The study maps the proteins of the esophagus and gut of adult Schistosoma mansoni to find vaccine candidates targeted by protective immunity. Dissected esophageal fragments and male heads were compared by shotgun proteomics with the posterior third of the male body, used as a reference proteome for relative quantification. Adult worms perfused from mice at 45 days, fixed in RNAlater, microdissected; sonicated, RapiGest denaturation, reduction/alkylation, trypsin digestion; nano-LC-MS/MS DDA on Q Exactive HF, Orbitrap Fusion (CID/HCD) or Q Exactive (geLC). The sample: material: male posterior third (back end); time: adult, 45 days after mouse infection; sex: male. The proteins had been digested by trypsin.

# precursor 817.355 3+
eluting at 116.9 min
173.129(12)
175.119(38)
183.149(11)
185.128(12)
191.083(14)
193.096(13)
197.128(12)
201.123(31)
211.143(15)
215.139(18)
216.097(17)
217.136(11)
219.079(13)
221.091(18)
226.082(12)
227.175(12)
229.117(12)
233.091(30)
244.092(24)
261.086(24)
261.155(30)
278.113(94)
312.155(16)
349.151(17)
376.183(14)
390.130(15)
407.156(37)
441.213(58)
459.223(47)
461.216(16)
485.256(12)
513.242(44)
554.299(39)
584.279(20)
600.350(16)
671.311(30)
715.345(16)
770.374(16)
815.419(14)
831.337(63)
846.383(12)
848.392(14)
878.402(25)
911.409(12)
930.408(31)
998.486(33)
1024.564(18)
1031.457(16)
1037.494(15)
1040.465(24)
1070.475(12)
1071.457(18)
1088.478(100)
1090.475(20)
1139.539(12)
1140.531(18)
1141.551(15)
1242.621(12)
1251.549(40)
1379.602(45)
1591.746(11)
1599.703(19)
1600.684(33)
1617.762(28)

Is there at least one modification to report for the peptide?
Yes: carbamidomethylation on C16.

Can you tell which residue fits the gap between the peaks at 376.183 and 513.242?
It works out to 137.059, which fits histidine (H) (residue mass 137.059).

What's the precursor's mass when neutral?
Applying (m/z − 1.00728) × 3 yields 2449.043 Da.

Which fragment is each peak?
261.155: y2
376.183: y3
513.242: y4
584.279: y5
671.311: y6
831.337: y7
930.408: y8
1031.457: y9
1088.478: y10
1251.549: y11
1379.602: y13
278.113: b2
407.156: b3
1070.475: y10-H2O
1071.457: y10-NH3
261.086: b2-NH3
390.130: b3-NH3
173.129: internal-LS-CO
191.083: internal-SM-CO
193.096: internal-GY-CO
201.123: internal-LS
216.097: internal-NE-CO
219.079: internal-SM
221.091: internal-GY
226.082: internal-NE-H2O
244.092: internal-NE
349.151: internal-GYGA

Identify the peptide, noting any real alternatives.
YNELSMIGYGAYGTVC(cam)SAHDNK
Match confidence: highly likely, 90%